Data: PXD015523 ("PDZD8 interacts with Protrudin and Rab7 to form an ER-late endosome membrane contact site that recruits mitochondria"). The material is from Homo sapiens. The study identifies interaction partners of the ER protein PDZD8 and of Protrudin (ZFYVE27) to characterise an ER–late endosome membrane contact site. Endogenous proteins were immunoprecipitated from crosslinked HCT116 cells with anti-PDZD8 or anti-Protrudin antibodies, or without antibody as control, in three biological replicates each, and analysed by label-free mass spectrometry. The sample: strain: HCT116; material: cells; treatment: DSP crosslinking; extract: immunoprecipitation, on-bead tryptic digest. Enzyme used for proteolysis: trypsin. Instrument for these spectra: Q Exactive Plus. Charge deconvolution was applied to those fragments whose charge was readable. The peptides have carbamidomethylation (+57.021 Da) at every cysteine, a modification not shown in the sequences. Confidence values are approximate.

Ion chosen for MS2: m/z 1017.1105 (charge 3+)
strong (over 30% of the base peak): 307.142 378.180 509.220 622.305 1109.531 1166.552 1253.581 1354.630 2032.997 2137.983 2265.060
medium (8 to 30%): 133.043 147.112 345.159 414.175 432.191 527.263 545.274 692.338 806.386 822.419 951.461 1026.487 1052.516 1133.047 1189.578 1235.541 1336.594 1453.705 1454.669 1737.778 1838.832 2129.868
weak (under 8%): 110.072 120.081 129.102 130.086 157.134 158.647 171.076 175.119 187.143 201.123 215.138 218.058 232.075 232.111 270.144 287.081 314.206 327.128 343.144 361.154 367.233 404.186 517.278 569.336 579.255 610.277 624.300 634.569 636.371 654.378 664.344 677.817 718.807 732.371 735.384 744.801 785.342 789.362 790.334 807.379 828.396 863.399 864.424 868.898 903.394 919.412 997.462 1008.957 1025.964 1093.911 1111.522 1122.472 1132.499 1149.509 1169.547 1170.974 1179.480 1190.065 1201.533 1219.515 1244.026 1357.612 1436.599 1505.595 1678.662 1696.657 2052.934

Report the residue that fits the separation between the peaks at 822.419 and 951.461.
Gap 129.042: glutamate (E), residue mass 129.043.

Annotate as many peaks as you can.
imm F 120.081
y(1)-H2O 129.102
y(1)-NH3 130.086
imm C(cam) 133.043
y(1) 147.112
a(2) 157.134
internal SL 201.123
internal CG 218.058
internal AC 232.075
y(2) 307.142
internal SIL 314.206
internal GGPD 327.128
b(3) 345.159
y(3)-NH3 361.154
y(3) 378.180
b(4)-H2O 414.175
b(4) 432.191
y(4) 509.220
a(5) 517.278
b(5)-H2O 527.263
b(5) 545.274
y(5) 622.305
a(6) 664.344
y(13)++ 677.817
b(6) 692.338
y(6) 735.384
b(7)-NH3 789.362
b(7) 806.386
y(15)++ 807.379
y(7) 822.419
b(8) 863.399
b(9)-NH3 903.394
y(8) 951.461
y(9) 1052.516
y(10) 1109.531
y(22)++ 1122.472
b(11) 1132.499
y(11) 1166.552
y(23)-NH3++ 1170.974
y(23)++ 1179.480
b(12)-H2O 1201.533
y(24)-H2O++ 1244.026
y(12) 1253.581
y(13) 1354.630
b(14) 1436.599
y(14) 1453.705
b(16)-NH3 1678.662
y(20) 2129.868

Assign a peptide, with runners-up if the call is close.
{"IACSLFNGGPDSCGCVTSGGTESILMACK": 0.99}

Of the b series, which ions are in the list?
b3, b4, b5, b6, b7, b8, b11 and b14.

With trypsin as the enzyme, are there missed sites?
It has none.

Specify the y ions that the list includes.
y1, y2, y3, y4, y5, y6, y7, y8, y9, y10, y11, y12, y13, y14, y15, y20, y22 and y23.